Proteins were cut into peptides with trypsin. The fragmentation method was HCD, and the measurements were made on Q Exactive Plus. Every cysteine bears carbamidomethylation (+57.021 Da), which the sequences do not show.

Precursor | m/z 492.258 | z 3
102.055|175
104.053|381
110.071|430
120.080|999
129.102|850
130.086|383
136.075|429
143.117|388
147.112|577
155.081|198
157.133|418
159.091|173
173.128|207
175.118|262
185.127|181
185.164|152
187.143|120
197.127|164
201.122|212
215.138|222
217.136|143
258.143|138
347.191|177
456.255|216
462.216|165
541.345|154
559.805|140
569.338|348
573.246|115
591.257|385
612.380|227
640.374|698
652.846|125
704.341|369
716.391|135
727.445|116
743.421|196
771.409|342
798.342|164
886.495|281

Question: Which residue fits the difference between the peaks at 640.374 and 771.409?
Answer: The two peaks differ by 131.035; this matches methionine (M), residue mass 131.040.

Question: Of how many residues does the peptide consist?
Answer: It has 13 residues.

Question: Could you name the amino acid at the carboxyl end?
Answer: K (lysine).

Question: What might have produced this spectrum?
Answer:
- DRIALAMIEDAEK [99%]

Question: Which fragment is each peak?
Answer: 129.102 is y1-H2O, 640.374 is b6, 147.112 is y1, 591.257 is y5, 130.086 is y1-NH3, 104.053 is Imm-M, 704.341 is y6, 569.338 is b5, 771.409 is b7, 612.380 is a6, 456.255 is b4, 743.421 is a7, 347.191 is y3, 102.055 is Imm-E, 462.216 is y4, 541.345 is a5, 258.143 is y2-H2O, 573.246 is y5-H2O

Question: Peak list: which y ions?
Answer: y1, y3, y4, y5 and y6.

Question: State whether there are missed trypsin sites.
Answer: 1, after R2.

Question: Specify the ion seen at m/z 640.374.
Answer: The ion b6 accounts for m/z 640.374: the first 6 residues (DRIALA), charge 1+.

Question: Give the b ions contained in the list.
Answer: b4, b5, b6 and b7.